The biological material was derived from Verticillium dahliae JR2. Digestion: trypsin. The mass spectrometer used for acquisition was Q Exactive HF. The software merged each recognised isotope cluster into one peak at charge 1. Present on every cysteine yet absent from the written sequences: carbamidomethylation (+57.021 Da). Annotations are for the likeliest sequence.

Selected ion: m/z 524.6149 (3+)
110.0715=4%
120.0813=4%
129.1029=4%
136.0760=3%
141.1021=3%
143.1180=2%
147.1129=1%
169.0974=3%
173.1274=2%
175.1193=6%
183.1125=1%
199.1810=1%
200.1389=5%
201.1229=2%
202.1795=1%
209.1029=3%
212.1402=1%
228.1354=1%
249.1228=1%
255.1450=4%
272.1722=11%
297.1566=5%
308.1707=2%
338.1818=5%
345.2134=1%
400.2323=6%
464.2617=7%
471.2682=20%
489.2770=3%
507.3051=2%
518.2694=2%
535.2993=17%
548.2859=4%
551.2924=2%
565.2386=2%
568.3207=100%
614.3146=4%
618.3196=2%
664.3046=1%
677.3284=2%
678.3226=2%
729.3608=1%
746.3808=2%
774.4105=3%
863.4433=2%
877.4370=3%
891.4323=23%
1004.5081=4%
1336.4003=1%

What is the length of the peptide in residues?
Residues: 15.

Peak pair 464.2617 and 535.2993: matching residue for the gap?
A difference of 71.0376 is observed; it matches alanine (A), residue mass 71.0371.

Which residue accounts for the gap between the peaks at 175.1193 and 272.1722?
Gap of 97.0529 observed, consistent with residue mass 97.0528 for proline (P).

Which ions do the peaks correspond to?
175.12 y1+ +R, 272.17 y2+ +P, 400.23 y3+ +Q, 471.27 y4+ +A, 568.32 y5+ +P, 228.14 b2+ +NL, 464.26 b4+ +VH, 535.30 b5+ +A, 891.43 b9+, 1004.51 b10+ +L, 551.29 b11++ +P, 255.15 y2-NH3+, 614.31 y12-H2O++, 518.27 b5-NH3+, 200.14 a2+, 507.31 a5+, 863.44 a9+, 141.10 int AP-CO, 169.10 int AP, 209.10 int HA, 297.16 int PAQ, 308.17 int VHA, 110.07 immonium H

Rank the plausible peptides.
NLVHAPSDGLPAQPR
Est. probability: 99%